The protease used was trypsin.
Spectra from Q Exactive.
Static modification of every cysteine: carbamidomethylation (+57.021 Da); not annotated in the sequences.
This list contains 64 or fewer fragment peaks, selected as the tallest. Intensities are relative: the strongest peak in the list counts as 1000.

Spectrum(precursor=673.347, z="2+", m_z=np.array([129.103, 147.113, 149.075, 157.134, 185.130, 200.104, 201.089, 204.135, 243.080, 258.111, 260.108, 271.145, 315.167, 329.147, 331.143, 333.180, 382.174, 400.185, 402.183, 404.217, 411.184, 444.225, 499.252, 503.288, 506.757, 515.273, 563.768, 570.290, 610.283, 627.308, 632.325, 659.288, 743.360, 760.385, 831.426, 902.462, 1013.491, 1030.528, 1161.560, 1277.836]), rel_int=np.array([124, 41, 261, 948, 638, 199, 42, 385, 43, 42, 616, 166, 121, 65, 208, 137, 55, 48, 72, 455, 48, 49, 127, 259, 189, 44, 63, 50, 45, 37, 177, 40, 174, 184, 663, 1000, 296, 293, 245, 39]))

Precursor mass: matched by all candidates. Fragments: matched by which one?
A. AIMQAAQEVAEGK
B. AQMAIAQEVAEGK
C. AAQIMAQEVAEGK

Option A, AIMQAAQEVAEGK.

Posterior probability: 0.99
Labelled peaks:
129.103 y1-H2O
147.113 y1
157.134 a2
185.130 b2
200.104 internal QA
201.089 internal AE
204.135 y2
258.111 internal QE
260.108 internal MQ
315.167 y3-H2O
329.147 internal AQE
331.143 internal MQA
333.180 y3
400.185 internal AAQE
402.183 internal MQAA
404.217 y4
444.225 b4
503.288 y5
506.757 y10-H2O(2+)
515.273 b5
632.325 y6
743.360 y7-NH3
760.385 y7
831.426 y8
902.462 y9
1013.491 b10
1030.528 y10
1161.560 y11